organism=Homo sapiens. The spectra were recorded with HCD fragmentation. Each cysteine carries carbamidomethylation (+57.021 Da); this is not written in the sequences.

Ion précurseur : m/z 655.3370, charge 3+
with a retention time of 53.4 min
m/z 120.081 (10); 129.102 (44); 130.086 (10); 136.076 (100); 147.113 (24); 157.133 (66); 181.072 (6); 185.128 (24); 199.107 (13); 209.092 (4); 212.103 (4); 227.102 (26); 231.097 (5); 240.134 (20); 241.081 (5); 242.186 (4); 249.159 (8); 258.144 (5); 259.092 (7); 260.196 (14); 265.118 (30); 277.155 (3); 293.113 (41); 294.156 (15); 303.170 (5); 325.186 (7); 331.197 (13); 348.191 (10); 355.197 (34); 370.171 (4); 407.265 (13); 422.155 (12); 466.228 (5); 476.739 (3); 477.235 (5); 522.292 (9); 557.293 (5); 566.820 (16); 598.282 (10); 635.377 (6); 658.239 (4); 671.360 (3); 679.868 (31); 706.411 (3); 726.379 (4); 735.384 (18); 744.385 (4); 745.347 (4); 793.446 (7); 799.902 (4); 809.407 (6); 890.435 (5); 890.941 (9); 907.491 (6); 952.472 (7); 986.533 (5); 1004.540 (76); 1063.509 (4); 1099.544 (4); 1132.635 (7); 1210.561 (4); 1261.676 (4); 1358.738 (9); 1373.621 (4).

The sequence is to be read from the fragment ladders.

The precursor ion (m/z 655.3370, charge 3+) has a neutral mass of 1962.989 Da.

The y-ion series, read from the C-terminus, with a start of 19.018 (water plus a proton):
y1 147.113: +128.095 = K
y2 260.196: +113.083 = L/I
y3 407.265: +147.069 = F
y4 522.292: +115.027 = D
y5 635.377: +113.085 = L/I
y6 706.411: +71.034 = A
y7 793.446: +87.035 = S
y8 907.491: +114.045 = N
y9 1004.540: +97.049 = P
y10 1132.635: +128.095 = K
y11 1261.676: +129.041 = E
y12 1358.738: +97.062 = P
Subtract the last y ion from the whole peptide (MH+): 605.26 = residues not identified by this step

b ions in order from the N-terminus, measured from a proton (1.007):
b2 185.128: +184.121 = maybe A + L/I; order not shown
b3 348.191: +163.063 = Y
b4 477.235: +129.044 = E

b 477.235 plus y 1358.738 differs from the neutral mass plus two protons by 129.03 = E

The steps fix {184.121}YEEPEKPNSALDFLK, where a mass stands for residues that they leave open. I and L are not distinguished.

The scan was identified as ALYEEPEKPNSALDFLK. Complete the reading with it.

The gap of 184.121 is AL, calculated 184.121.
The whole peptide comes to 1962.994 Da, against 1962.989 measured.

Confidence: almost certain, 99%
Peak identities:
120.081 → imm(F)
129.102 → y1-H2O
130.086 → y1-NH3
136.076 → imm(Y)
147.113 → y1
157.133 → a2
185.128 → b2
199.107 → int EP-CO
209.092 → int EP-H2O
212.103 → int PN
227.102 → int EP
231.097 → int EE-CO
240.134 → int EK-H2O
241.081 → int EE-H2O
242.186 → y2-H2O
249.159 → int LY-CO
258.144 → int EK
259.092 → int EE
260.196 → y2
265.118 → int YE-CO
277.155 → int LY
293.113 → int YE
348.191 → b3
355.197 → int PEK
370.171 → int PNSA
407.265 → y3
422.155 → int YEE
477.235 → b4
522.292 → y4
566.820 → y10 2+
598.282 → int PNSALD
635.377 → y5
671.360 → y12-NH3 2+
679.868 → y12 2+
706.411 → y6
735.384 → y13-H2O 2+
744.385 → y13 2+
793.446 → y7
799.902 → y14-H2O 2+
890.435 → y15 2+
890.941 → y15 2+ isotope
907.491 → y8
986.533 → y9-H2O
1004.540 → y9
1132.635 → y10
1261.676 → y11
1358.738 → y12